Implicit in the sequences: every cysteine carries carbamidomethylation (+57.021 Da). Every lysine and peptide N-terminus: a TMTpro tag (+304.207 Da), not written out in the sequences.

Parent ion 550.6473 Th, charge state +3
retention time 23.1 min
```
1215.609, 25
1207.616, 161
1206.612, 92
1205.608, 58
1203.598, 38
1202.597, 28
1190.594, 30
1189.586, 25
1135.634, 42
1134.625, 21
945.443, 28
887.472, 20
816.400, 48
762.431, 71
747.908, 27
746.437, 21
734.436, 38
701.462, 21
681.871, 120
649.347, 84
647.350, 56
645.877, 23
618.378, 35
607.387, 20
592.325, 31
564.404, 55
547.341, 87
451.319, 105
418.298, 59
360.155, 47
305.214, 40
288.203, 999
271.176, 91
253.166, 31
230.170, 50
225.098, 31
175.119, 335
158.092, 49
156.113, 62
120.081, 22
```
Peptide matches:
  LEAQTRPFDIR [99%]
Mods: only the fixed ones
Molecular formula: C67[13C]7H121N19[15N]2O21
Matched intensity: 62%
Bond coverage: 7 of 10
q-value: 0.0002
Protein match: Myosin-6 (Myh6, Q02566)
Location: 24-34
Protein's organism: Mus musculus
Neutral mass: 1648.920 Da
Fragment ions: 175.12 (y1), 288.20 (y2), 647.35 (y5), 418.30 (b1), 547.34 (b2), 618.38 (b3), 746.44 (b4), 681.87 (b9^2), 158.09 (y1-17), 271.18 (y2-17), 887.47 (y7-17), 1215.61 (y10-17), 360.16 (int PFD), 120.08 (immonium F), 305.21 (whole tag)

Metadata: This sample is of Mus musculus origin. E15.5 ventricular samples prepared and TMTpro 16-plex labelled with the EasyPep mini MS sample prep kit; LC-MS/MS on a Q Exactive HF; Proteome Discoverer 2.2 search against UniProt at 5% FDR. Conditions of this sample: strain: C57BL/6J; material: embryonic heart ventricle; time: embryonic day 15.5; multiplexed genotypes: wild type and homozygous Actn2 p.Met228Thr (6 each). Proteolysis was carried out with trypsin. Mass spectrometer used: Q Exactive HF.